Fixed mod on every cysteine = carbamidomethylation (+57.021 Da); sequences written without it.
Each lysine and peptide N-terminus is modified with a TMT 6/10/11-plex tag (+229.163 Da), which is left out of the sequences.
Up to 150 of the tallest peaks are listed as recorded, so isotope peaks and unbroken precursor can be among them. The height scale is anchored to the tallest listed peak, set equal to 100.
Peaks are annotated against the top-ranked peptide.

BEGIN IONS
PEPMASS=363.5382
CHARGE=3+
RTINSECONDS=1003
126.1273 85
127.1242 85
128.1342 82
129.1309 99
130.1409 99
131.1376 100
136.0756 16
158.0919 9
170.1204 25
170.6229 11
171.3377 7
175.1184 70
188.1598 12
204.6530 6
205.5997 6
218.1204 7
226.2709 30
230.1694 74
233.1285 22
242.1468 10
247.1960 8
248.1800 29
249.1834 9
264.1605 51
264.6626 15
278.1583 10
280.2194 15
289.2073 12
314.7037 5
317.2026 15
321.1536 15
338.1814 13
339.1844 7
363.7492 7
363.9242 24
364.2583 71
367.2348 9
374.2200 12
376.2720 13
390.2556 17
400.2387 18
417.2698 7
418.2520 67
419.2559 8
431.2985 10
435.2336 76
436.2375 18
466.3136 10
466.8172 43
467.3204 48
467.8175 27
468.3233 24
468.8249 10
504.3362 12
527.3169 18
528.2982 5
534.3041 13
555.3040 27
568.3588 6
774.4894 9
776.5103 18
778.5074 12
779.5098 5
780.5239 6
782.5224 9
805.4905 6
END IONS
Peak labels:
| m/z | ion |
|---|---|
| 175.12 | y1 |
| 338.18 | y2 |
| 435.23 | y3 |
| 218.12 | y3(2+) |
| 534.30 | y4 |
| 317.20 | b1 |
| 418.25 | b2 |
| 555.30 | b3 |
| 278.16 | b3(2+) |
| 158.09 | y1-NH3 |
| 321.15 | y2-NH3 |
| 400.24 | b2-H2O |
| 289.21 | a1 |
| 390.26 | a2 |
| 527.32 | a3 |
| 136.08 | Imm-Y |
| 230.17 | tag ion |
| 126.13 | reporter |
| 127.12 | reporter |
| 128.13 | reporter |
| 129.13 | reporter |
| 130.14 | reporter |
| 131.14 | reporter |
| 419.26 | b2+i |
| 436.24 | y3+i |
First choice: STHVPYR, probability 0.98
PTMs: only the fixed ones
Chemical formula: C46[13C]4H78N13[15N]O13
Calculated mass: 1087.5977 Da
Explained intensity: 61%
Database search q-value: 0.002
Protein: Kinesin-like protein KIF3A (KIF3A, Q9Y496)
Taxon: Homo sapiens
Observed mass: 1087.593 Da
Order not fixed by the main ion series: none

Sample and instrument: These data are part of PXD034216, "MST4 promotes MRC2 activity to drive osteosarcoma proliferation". Species of origin: Homo sapiens. Experimental condition: strain: SaOS-2; material: osteosarcoma cells; tmt mix: MST4 overexpression and empty vector control, three replicates each. Cleaved with trypsin. Fragmentation was carried out by HCD, with Orbitrap Fusion as the instrument.